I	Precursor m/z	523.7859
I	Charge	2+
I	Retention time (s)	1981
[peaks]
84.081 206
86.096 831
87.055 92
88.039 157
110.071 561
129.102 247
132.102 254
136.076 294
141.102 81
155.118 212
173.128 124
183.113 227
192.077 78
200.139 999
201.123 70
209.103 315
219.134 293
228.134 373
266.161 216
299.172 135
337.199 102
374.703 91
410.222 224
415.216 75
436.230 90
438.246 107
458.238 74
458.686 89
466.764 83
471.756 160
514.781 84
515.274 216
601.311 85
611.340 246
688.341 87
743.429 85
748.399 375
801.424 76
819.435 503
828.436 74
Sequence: NLAHKTYSL (0.99)
Chemical formula: C47H75N13O14; Explained intensity: 80%; Observed mass: 1045.557 Da; Stretches of unproven order: K5-Y7
Ion assignments: 84.08 -> immonium K-NH3 | 86.10 -> immonium L/I | 87.06 -> a(1)+ | 110.07 -> immonium H | 132.10 -> y(1)+ | 136.08 -> immonium Y | 200.14 -> a(2)+ | 201.12 -> y(2)-H2O+ | 209.10 -> internal AH | 219.13 -> y(2)+ | 228.13 -> b(2)+ | 266.16 -> internal HK | 299.17 -> b(3)+ | 337.20 -> internal AHK | 374.70 -> y(6)++ | 410.22 -> y(7)++ | 436.23 -> b(4)+ | 438.25 -> internal AHKT | 458.24 -> b(8)++ | 466.76 -> y(8)++ | 514.78 -> prec-H2O++ | 515.27 -> prec-NH3++ | 611.34 -> y(5)+ | 748.40 -> y(6)+ | 801.42 -> y(7)-H2O+ | 819.44 -> y(7)+ | 828.44 -> b(7)+

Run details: The sample was prepared from Homo sapiens. The study characterises the HLA class I immunopeptidome of an Ewing sarcoma cell line expressing HLA-A*02:01 to find presented epitopes of the tumour-associated antigen LOXHD1. Cells were analysed before and after interferon gamma exposure, and the eluted peptides were fractionated into pools before LC-MS. Conditions of this sample: run type: fraction series; strain: SK-N-MC expressing HLA-A*02:01; material: cells; health: Ewing sarcoma; treatment: interferon gamma; dose: 100 IU/mL; time: 24 h; extract: HLA class I peptides (bb7.2 immunoprecipitation); fraction: 6. These peptides were analyzed without prior protease digestion. Spectra from Orbitrap Fusion, fragmentation method HCD.